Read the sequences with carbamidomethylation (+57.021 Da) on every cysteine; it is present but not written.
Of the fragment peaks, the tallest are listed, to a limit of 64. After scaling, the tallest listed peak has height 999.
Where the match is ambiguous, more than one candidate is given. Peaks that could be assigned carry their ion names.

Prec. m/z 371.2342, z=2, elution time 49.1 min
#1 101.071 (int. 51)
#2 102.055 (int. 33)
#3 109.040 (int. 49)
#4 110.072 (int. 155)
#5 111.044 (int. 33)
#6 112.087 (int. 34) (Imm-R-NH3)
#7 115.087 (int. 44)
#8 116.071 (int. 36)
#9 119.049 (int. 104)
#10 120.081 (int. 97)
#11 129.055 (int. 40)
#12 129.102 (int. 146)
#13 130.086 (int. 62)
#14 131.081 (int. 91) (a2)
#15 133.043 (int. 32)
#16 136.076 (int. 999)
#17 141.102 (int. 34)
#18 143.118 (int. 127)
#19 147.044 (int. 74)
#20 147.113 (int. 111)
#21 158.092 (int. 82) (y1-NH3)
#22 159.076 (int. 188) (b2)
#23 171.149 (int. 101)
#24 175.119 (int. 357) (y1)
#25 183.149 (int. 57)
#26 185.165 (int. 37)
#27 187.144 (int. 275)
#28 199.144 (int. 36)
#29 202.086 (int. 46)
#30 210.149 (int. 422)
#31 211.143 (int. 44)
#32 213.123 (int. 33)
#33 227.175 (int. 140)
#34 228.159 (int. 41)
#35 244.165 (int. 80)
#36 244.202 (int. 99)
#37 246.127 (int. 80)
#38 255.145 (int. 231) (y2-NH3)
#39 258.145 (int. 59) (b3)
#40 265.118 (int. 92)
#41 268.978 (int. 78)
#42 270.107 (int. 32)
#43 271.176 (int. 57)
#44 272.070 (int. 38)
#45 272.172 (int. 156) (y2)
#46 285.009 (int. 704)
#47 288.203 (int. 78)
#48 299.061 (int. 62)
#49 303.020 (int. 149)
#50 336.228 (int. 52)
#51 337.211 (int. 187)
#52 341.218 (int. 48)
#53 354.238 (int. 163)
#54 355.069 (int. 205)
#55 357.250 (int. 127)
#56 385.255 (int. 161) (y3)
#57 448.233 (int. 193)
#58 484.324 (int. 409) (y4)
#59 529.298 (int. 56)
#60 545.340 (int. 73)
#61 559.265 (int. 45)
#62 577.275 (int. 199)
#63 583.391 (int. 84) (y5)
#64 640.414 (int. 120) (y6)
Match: TGVVLPR (secure, 99%)
Modifications: none; Elemental formula: C33H60N10O9; Mass error: -0.8 ppm; Share of listed intensity explained: 24%; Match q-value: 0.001; Precursor neutral mass: 740.454 Da; Cleavage: one end was not made by the enzyme; Stretches of unproven order: none

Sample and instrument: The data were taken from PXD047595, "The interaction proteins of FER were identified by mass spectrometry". Sample organism: Arabidopsis thaliana. The sample: genotype: FER-GFP transgenic; treatment: FER-GFP pull-down. Proteins were cut into peptides with trypsin. Acquisition: HCD on Q Exactive Plus.